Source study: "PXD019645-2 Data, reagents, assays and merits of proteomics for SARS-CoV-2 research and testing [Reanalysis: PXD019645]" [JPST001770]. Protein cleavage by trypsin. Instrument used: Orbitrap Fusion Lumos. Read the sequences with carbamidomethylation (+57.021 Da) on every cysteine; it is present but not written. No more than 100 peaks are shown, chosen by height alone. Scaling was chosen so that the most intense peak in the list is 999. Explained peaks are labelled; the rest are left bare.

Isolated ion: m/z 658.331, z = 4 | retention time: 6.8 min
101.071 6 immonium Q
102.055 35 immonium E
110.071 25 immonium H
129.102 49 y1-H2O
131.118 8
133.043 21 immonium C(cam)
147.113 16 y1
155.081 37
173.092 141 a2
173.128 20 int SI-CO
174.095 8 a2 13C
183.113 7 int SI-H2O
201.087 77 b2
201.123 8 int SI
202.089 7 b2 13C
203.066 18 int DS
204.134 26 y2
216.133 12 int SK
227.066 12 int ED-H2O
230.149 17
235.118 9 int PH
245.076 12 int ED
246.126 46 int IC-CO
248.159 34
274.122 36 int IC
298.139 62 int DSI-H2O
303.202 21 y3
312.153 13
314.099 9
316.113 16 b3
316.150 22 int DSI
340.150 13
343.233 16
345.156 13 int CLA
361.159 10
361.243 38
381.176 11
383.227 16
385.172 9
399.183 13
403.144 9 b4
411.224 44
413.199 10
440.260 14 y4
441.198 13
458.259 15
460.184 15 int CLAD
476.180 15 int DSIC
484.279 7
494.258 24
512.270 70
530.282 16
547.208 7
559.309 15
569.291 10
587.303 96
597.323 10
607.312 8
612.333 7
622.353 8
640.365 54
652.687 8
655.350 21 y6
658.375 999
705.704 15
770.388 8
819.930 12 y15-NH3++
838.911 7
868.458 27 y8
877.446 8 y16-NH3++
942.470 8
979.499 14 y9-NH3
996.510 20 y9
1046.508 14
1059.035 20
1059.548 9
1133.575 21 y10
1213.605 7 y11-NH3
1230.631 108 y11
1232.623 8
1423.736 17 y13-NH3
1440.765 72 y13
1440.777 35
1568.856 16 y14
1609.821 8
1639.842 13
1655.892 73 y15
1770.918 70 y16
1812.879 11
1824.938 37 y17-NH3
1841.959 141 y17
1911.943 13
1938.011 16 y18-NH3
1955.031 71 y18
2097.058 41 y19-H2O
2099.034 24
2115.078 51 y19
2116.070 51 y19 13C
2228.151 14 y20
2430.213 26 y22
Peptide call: AEDSICLADSKPLPHQNVTNHVGK (0.99)
Mods: only the fixed ones
Calculated monoisotopic mass: 2629.2918 Da
Explained intensity: 48%
Precursor neutral mass: 2629.295 Da